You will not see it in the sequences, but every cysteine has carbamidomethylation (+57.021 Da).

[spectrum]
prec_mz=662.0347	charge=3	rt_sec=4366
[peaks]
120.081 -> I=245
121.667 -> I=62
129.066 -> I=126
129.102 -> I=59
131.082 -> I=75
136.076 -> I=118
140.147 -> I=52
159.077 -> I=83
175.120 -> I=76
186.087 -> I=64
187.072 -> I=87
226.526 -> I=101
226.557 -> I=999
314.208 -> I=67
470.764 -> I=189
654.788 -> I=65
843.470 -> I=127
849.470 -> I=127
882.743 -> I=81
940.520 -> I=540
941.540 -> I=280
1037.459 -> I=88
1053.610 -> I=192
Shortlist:
1. GAGTSMISLIIPPKDQISR [0.90]
Modifications: none
Elemental formula: C86H150N24O27S
Theoretical neutral mass: 1983.0823 Da
Error: -0.0 ppm
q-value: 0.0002
Observed mass: 1983.082 Da
What each peak is:
175.120 y1
843.470 y7
940.520 y8
470.764 y8++
1053.610 y9
129.066 b2
186.087 b3
314.208 int. ISL

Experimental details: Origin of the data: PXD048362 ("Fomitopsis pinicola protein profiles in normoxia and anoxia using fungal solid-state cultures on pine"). Sample species: Fomitopsis pinicola. Proteolysis was carried out with trypsin. Tandem mass spectra were obtained on Orbitrap Exploris 480.